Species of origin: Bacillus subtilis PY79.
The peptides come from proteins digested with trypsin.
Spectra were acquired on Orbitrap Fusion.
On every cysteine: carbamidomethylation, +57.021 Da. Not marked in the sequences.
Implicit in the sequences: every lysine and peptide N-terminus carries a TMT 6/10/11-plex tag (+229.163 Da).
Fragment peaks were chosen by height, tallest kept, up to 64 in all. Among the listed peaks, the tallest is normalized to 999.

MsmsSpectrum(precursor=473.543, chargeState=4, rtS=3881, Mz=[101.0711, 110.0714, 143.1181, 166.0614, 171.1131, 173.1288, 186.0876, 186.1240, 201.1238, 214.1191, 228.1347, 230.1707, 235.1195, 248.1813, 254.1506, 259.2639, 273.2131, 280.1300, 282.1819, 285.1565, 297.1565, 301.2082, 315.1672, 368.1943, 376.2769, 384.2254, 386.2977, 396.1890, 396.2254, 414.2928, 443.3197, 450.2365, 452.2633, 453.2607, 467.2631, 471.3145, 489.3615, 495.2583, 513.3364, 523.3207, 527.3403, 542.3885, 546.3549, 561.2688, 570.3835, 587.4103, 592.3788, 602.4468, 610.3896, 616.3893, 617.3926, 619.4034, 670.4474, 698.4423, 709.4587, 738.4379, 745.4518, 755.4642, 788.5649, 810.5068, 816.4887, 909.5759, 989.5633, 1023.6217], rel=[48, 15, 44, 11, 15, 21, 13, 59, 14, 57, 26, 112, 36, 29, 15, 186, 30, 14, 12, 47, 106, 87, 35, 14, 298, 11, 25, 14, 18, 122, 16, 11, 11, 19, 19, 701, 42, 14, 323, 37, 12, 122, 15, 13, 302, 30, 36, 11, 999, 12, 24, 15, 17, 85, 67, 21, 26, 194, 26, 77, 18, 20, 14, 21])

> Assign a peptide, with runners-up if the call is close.
ALGVQGINVTVPHK (prob. 0.99)

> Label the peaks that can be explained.
376.2769 -> y1 | 513.3364 -> y2 | 610.3896 -> y3 | 709.4587 -> y4 | 810.5068 -> y5 | 909.5759 -> y6 | 1023.6217 -> y7 | 301.2082 -> b1 | 414.2928 -> b2 | 471.3145 -> b3 | 570.3835 -> b4 | 698.4423 -> b5 | 755.4642 -> b6 | 592.3788 -> y3-H2O | 738.4379 -> b6-NH3 | 273.2131 -> a1 | 386.2977 -> a2 | 443.3197 -> a3 | 542.3885 -> a4 | 670.4474 -> a5 | 143.1181 -> int. LG-CO | 171.1131 -> int. LG | 173.1288 -> int. VT-CO | 186.0876 -> int. QG | 186.1240 -> int. NV-CO | 201.1238 -> int. VT | 214.1191 -> int. NV | 228.1347 -> int. VQ | 235.1195 -> int. PH | 285.1565 -> int. GVQ | 297.1565 -> int. NVT-H2O | 315.1672 -> int. NVT | 384.2254 -> int. GINV | 101.0711 -> immonium Q | 110.0714 -> immonium H | 230.1707 -> whole tag